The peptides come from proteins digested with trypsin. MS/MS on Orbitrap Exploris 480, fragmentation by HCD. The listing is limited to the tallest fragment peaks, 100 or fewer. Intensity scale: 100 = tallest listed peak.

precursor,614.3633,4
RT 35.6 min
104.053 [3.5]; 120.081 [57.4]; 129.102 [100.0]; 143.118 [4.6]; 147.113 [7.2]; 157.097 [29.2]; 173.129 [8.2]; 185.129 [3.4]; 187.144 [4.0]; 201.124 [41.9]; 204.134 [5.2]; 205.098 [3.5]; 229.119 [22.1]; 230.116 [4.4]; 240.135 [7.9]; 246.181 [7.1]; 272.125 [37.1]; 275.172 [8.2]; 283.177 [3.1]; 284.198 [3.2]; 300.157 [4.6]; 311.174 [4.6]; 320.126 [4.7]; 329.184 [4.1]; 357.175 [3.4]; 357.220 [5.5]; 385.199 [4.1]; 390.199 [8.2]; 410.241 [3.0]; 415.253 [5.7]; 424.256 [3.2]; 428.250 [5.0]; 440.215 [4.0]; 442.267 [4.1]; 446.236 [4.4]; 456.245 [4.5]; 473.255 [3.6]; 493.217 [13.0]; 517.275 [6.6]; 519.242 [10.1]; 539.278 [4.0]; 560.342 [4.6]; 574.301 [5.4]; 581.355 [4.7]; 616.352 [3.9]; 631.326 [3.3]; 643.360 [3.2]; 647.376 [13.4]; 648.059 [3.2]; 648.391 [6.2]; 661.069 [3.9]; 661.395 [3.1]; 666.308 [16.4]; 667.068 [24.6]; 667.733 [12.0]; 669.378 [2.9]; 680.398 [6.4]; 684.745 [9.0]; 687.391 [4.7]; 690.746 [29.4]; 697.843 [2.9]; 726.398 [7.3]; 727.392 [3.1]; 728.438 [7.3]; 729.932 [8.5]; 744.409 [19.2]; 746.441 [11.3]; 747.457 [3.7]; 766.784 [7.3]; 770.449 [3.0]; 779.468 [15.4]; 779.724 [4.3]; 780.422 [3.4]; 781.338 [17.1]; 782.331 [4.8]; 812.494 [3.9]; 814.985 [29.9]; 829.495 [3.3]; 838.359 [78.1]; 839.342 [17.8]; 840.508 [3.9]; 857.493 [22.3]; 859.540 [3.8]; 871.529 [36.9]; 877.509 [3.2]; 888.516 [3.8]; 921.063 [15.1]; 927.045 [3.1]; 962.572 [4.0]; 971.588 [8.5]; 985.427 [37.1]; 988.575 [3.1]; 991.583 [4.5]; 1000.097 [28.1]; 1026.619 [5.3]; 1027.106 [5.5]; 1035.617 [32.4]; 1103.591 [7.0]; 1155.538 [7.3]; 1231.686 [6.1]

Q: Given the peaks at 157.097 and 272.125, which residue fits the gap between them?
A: Peak-to-peak difference 115.028; matches aspartate (D), residue mass 115.027.

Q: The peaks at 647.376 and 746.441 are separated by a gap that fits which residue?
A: The gap amounts to 99.065; the matching residue is valine (V) at residue mass 99.068.

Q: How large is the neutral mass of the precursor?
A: With 1.00728 as the proton mass, (m/z − 1.00728) × 4 = 2453.424 Da.

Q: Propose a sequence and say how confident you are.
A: GVDLAGTVLAVVKKDEIVSGKEVK
P(correct): 0.99

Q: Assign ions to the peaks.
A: y1 +K = 147.113, y2 +V = 246.181, y5 +GKE = 560.342, y6 +S = 647.376, y7 +V = 746.441, y9 +EI = 988.575, y10 +D = 1103.591, y11 +K = 1231.686, y11++ = 616.352, y12++ +K = 680.398, y13++ +V = 729.932, y14++ +V = 779.468, y15++ +A = 814.985, y16++ +L = 871.529, y16+++ = 581.355, y17++ +V = 921.063, y18++ +T = 971.588, y18+++ = 648.059, y19++ +G = 1000.097, y19+++ = 667.068, y20++ +A = 1035.617, y20+++ = 690.746, y21+++ +L = 728.438, y22+++ +D = 766.784, b2 +GV = 157.097, b3 +D = 272.125, b5 +LA = 456.245, y18-H2O++ = 962.572, y19-NH3++ = 991.583, y20-H2O++ = 1026.619, y20-NH3++ = 1027.106, a2 = 129.102, a5 = 428.250, internal TV-CO = 173.129, internal LA = 185.129, internal TV = 201.124, internal DL = 229.119, internal AGT = 230.116, internal VLA = 284.198, internal DLA = 300.157, internal AGTV = 329.184, internal DLAG = 357.175, y18+++ isotope = 648.391
Probably co-isolated: MKNVTIGLFGDFEDAGK (3+, m/z 614.64): y2 = 204.134, y3 = 275.172, y4 = 390.199, b4 = 473.255, y5 = 519.242, b5 = 574.301, y6 = 666.308, b6 = 687.391, b7 = 744.409, y7 = 781.338, y8 = 838.359, b8 = 857.493, y9 = 985.427, y11 = 1155.538